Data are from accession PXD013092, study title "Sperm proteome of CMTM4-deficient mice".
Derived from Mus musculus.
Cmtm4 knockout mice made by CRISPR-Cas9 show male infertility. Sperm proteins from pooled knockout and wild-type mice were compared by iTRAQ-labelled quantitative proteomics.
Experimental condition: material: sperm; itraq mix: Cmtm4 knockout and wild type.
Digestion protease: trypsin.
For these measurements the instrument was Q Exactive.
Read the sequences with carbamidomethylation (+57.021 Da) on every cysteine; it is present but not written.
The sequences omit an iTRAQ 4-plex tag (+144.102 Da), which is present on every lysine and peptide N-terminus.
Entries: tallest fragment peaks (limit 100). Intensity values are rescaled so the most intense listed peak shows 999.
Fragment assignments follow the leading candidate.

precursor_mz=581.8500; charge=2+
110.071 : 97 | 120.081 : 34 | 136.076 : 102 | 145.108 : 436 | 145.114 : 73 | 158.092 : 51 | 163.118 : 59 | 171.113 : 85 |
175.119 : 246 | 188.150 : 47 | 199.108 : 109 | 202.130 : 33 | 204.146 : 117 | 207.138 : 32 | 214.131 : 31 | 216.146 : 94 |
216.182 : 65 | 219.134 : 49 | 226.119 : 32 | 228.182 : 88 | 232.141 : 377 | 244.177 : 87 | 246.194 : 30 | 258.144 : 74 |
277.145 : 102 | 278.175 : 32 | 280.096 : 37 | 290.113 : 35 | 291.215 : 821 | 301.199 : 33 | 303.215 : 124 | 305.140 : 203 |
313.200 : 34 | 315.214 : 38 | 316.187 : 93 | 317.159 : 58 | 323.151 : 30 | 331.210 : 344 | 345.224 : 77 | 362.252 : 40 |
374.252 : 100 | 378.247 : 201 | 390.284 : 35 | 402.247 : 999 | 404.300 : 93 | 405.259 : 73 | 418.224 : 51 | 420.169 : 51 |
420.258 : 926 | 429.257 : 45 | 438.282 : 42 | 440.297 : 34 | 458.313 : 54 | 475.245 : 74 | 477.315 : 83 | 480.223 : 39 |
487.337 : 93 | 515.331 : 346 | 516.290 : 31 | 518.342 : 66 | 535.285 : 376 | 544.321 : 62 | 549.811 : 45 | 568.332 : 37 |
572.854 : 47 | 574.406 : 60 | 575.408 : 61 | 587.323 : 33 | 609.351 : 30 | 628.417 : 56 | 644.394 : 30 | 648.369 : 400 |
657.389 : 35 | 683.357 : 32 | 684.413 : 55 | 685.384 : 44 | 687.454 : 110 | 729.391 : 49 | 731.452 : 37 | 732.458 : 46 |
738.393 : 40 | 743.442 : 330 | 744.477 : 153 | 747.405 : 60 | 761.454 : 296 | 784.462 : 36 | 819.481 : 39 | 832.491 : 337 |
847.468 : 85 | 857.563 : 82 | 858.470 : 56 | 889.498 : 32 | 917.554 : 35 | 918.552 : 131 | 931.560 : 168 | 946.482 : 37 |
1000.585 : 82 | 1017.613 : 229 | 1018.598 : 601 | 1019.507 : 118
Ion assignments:
- intact tag, 145.108
- int(VA), 171.113
- a1, 204.146
- b1, 232.141
- y1, 291.215
- a2, 303.215
- b2-18, 313.200
- b2, 331.210
- a3, 374.252
- b3, 402.247
- y2, 420.258
- a4, 487.337
- b4, 515.331
- y3, 535.285
- b5, 628.417
- y4, 648.369
- b6, 743.442
- y5, 761.454
- y6, 832.491
- y7, 931.560
Ranking:
1. SVALLDEK, 0.99
Error: +0.5 ppm
Share of listed intensity explained: 54%
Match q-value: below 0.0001
Protein: Nuclear pore membrane glycoprotein 210-like (Nup210l, Q9D2F7)
Protein positions: 306-313
Observed mass: 1161.685 Da